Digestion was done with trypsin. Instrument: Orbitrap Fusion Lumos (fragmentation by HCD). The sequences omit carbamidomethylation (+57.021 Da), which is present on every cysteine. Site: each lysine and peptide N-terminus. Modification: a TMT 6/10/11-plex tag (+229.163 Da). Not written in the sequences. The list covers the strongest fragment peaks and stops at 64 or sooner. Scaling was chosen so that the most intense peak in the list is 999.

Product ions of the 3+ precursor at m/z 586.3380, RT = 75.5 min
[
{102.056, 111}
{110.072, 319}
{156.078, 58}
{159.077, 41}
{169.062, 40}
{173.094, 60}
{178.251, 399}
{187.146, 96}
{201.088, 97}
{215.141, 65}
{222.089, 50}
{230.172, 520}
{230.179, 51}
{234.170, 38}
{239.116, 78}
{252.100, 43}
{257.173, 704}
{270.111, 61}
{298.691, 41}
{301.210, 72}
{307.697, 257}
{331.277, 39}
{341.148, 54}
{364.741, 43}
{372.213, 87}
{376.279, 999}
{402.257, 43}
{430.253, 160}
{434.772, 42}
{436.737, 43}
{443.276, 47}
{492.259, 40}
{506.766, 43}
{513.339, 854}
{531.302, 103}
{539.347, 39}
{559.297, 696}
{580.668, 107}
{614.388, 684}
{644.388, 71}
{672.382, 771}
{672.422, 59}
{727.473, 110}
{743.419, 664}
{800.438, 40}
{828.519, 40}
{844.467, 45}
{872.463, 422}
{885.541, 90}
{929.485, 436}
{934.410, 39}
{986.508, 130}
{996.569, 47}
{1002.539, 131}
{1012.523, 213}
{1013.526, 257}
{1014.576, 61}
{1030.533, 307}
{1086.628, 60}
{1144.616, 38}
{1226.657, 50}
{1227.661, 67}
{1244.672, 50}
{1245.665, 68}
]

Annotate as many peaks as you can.
102.056: immonium E; 110.072: immonium H; 159.077: GT internal; 173.094: AE-CO internal; 187.146: TL-CO internal; 201.088: AE internal; 215.141: TL internal; 230.172: intact tag; 239.116: TH internal; 257.173: y(2)^2; 298.691: y(3)-H2O^2; 301.210: b(1); 307.697: y(3)^2; 376.279: y(1); 402.257: a(2); 430.253: b(2); 443.276: y(6)^2; 513.339: y(2); 531.302: a(3); 559.297: b(3); 580.668: precursor-NH3^3; 614.388: y(3); 644.388: a(4); 672.382: b(4); 727.473: y(4); 743.419: b(5); 828.519: y(5); 844.467: a(6); 872.463: b(6); 885.541: y(6); 929.485: b(7); 996.569: y(7)-H2O; 1002.539: a(8); 1012.523: b(8)-H2O; 1013.526: b(8)-H2O isotope; 1030.533: b(8); 1226.657: b(10)-H2O; 1227.661: b(10)-H2O isotope; 1244.672: b(10); 1245.665: b(10) isotope

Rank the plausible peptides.
* AEELAEGTLTHK 0.99

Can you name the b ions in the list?
b1, b2, b3, b4, b5, b6, b7, b8 and b10.